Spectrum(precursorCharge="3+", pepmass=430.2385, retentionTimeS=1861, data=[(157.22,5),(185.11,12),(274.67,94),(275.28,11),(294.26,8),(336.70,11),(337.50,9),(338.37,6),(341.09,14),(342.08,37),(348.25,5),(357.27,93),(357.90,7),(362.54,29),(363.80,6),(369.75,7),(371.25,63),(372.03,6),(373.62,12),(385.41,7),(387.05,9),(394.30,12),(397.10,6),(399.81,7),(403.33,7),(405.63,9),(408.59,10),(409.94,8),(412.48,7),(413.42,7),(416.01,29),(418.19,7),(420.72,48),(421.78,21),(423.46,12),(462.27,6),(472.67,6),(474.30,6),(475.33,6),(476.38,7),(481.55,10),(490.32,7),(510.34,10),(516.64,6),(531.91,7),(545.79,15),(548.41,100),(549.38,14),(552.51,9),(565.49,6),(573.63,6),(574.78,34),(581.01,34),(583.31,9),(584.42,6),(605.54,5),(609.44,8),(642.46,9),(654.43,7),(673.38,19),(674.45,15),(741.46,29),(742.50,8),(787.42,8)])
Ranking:
1) AGAAEK[Carbamidomethyl]GVPLYR, 0.40
2) AGAAE[Carbamidomethyl]KGVPLYR, 0.15
Explained peaks (top candidate):
ion	m/z
y4	548.41
y4^2	274.67
b8^2	371.25
y10^2	581.01
b8	741.46
y9^2	545.79
y4+i	549.38
b7	642.46
y11^2	609.44
b8+i	742.50
b10^2	476.38

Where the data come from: The sample was taken from Mus musculus. enzyme=trypsin. Run on LTQ Orbitrap Elite. Low-resolution MS/MS; allow 0.5 m/z on fragment masses.